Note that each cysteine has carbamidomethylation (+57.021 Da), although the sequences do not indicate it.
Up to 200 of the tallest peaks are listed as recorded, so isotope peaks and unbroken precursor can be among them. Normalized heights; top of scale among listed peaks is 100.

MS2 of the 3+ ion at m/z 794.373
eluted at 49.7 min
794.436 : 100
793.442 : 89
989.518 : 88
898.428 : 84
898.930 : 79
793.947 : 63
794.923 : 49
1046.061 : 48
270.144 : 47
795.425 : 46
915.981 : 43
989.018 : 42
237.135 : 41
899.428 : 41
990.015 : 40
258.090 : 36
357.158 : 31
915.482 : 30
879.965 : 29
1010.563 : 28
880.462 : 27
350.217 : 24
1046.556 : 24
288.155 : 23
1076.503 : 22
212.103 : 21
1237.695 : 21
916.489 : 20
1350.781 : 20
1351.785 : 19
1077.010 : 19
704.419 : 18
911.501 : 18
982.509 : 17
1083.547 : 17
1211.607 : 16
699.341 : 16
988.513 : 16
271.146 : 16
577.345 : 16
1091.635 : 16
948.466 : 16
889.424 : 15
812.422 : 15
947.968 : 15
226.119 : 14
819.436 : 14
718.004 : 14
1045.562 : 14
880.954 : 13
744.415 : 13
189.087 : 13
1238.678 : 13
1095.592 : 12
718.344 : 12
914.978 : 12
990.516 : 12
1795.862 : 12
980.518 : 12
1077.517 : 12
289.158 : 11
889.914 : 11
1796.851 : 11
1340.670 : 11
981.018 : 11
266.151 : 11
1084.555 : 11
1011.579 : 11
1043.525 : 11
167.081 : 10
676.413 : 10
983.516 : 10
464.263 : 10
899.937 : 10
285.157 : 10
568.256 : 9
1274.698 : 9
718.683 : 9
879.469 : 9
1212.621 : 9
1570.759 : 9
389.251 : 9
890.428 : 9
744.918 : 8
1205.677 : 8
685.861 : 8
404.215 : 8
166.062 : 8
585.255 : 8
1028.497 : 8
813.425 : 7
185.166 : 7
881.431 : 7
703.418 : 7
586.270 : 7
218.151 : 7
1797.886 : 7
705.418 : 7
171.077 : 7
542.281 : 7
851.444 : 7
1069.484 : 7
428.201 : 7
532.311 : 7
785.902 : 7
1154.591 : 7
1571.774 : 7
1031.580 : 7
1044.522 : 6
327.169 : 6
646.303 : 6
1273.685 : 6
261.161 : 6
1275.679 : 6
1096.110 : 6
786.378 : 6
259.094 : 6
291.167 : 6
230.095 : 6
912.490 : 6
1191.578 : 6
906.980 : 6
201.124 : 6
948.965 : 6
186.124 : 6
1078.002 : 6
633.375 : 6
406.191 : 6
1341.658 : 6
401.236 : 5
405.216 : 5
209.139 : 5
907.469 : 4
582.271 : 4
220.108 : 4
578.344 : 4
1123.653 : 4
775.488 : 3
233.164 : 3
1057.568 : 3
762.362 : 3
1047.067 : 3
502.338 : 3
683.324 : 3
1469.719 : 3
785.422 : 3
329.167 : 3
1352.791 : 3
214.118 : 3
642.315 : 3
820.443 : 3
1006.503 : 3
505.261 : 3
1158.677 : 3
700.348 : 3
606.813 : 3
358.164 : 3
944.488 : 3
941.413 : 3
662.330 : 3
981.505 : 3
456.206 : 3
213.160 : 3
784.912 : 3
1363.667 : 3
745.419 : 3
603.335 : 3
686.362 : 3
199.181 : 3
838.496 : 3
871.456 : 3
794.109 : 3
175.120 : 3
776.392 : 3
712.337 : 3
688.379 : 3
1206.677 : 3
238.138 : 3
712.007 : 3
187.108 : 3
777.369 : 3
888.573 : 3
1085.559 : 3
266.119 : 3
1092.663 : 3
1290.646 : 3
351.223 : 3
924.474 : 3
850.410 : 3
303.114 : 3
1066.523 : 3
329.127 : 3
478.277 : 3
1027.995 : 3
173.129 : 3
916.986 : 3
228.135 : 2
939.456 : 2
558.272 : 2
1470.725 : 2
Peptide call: GTAPCVPQTEEGATYDAMLNKK (confidence 99%)
Theoretical neutral mass: 2380.1039 Da
Protein: 10-formyltetrahydrofolate dehydrogenase (100119020, A0A7M7G7T3)
Protein positions: 189-210
Organism: Nasonia vitripennis
Measured neutral mass: 2380.097 Da
Order taken from the database: G1-A3, N20-K22
Peak assignments: b3-H2O (212.103) | int TAP (270.144) | int TAP iso1 (271.146) | b4 (327.169) | int APC (329.127) | int PCV (357.158) | int PCV iso1 (358.164) | y3 (389.251) | int APCV (428.201) | y4 (502.338) | y9²⁺ (542.281) | a6 (558.272) | b6-H2O (568.256) | int PCVPQ (582.271) | int PQTEE (585.255) | b6 (586.270) | y5 (633.375) | y12-NH3²⁺ (662.330) | b7 (683.324) | y6 (704.419) | y6 iso1 (705.418) | y19³⁺ (718.004) | y19³⁺ iso1 (718.344) | y19³⁺ iso2 (718.683) | y14-NH3²⁺ (777.369) | y7 (819.436) | y7 iso1 (820.443) | y16-H2O²⁺ (889.424) | y16-NH3²⁺ (889.914) | y16²⁺ (898.428) | y16²⁺ iso1 (898.930) | y16²⁺ iso2 (899.428) | y16²⁺ iso3 (899.937) | y17-NH3²⁺ (939.456) | y17²⁺ (947.968) | y17²⁺ iso1 (948.466) | y17²⁺ iso2 (948.965) | y8 (982.509) | y8 iso1 (983.516) | y18²⁺ (1027.995) | y9-NH3 (1066.523) | y19²⁺ (1076.503) | y19²⁺ iso1 (1077.010) | y19²⁺ iso2 (1077.517) | y9 (1083.547) | y9 iso1 (1084.555) | y9 iso2 (1085.559) | y10 (1154.591) | y11 (1211.607) | y11 iso1 (1212.621) | y12 (1340.670) | y13 (1469.719) | y13 iso1 (1470.725) | y14 (1570.759) | y14 iso1 (1571.774) | y16 (1795.862) | y16 iso1 (1796.851)

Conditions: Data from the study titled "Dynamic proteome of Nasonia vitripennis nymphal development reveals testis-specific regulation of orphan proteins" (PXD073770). Sample from Nasonia vitripennis. Proteins were proteolysed with trypsin. Measured on Q Exactive HF.